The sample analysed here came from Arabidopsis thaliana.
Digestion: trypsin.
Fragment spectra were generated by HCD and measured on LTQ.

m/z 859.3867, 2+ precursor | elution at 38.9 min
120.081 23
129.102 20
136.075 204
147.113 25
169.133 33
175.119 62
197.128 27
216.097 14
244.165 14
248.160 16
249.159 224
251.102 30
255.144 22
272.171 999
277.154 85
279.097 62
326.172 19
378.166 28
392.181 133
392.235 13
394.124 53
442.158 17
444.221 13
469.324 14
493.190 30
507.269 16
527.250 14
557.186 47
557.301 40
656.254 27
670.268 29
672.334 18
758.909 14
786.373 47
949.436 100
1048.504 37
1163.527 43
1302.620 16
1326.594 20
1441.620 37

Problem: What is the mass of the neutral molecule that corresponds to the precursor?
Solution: The expression (m/z − 1.00728) × 2 evaluates to 1716.759 Da.

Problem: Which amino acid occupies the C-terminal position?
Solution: R, arginine.

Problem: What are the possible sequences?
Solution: IYDYDVYNDLGDPR
Match confidence: 99%

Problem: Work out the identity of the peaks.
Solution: 136.075 -> immonium Y; 175.119 -> y1; 249.159 -> a2; 251.102 -> int(YD-CO); 255.144 -> y2-NH3; 272.171 -> y2; 277.154 -> b2; 279.097 -> int(YD); 378.166 -> int(YDV); 392.181 -> b3; 394.124 -> int(DYD); 442.158 -> int(YDY); 444.221 -> y4; 493.190 -> int(DYDV); 557.186 -> int(YDYD); 557.301 -> y5; 670.268 -> b5; 672.334 -> y6; 786.373 -> y7; 949.436 -> y8; 1048.504 -> y9; 1163.527 -> y10; 1326.594 -> y11; 1441.620 -> y12

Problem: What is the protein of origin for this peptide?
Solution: Lipoxygenase 6, chloroplastic (LOX6, Q9CAG3), residues 254 to 267; the same sequence is also encoded elsewhere (other genes: 3).